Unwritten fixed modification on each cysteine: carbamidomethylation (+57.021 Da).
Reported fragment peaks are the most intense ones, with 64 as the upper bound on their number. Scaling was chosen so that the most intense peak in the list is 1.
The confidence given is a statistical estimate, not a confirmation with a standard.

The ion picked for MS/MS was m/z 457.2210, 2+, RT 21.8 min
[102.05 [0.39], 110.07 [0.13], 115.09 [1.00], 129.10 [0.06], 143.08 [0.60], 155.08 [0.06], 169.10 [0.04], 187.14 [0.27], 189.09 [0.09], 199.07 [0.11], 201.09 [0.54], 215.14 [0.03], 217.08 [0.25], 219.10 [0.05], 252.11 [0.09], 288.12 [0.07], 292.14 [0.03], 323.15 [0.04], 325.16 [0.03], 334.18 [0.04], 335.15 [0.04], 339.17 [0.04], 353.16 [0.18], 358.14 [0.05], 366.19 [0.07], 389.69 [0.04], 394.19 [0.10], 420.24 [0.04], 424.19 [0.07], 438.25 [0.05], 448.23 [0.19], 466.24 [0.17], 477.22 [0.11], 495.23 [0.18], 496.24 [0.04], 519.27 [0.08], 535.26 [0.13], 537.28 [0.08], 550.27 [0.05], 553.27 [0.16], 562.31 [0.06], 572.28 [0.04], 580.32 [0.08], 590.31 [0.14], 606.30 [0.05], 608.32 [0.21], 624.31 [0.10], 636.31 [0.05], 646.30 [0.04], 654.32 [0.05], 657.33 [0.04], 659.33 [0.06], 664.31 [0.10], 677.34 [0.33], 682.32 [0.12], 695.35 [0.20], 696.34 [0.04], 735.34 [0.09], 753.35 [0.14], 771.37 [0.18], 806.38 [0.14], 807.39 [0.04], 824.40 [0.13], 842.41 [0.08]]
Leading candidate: AAGGHTLSEA
Estimated probability: 99%
Also possible: none close
Modified residues: none
Formula: C37H60N12O15
Monoisotopic mass: 912.4301 Da
Intensity explained: 73%
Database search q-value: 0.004
Protein's organism: Ramazzottius varieornatus
Observed mass: 912.427 Da
Cleavage: one end was not made by the enzyme
Annotation: 102.05 immonium E, 110.07 immonium H, 115.09 a2, 143.08 b2, 187.14 internal TL-28, 189.09 internal SE-28, 199.07 internal SE-18, 201.09 y2-18, 215.14 internal TL, 217.08 internal SE, 219.10 y2, 252.11 internal GGH, 288.12 y3-18, 323.15 internal AGGH, 339.17 b8-18^2, 353.16 internal GGHT, 366.19 a5, 394.19 b5, 477.22 b6-18, 495.23 b6, 580.32 a7, 590.31 b7-18, 608.32 b7, 657.33 y6, 677.34 b8-18, 695.35 b8, 696.34 y7-18, 753.35 y8-18, 771.37 y8, 806.38 b9-18, 824.40 b9, 842.41 y9

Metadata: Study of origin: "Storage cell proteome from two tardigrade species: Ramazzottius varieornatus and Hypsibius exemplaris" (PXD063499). The study covers Ramazzottius varieornatus and Hypsibius exemplaris. Sample details: material: storage cells; treatment: starved 48 h. The peptides come from proteins digested with trypsin. The measurements used Orbitrap Exploris 480 as the mass spectrometer and HCD for fragmentation.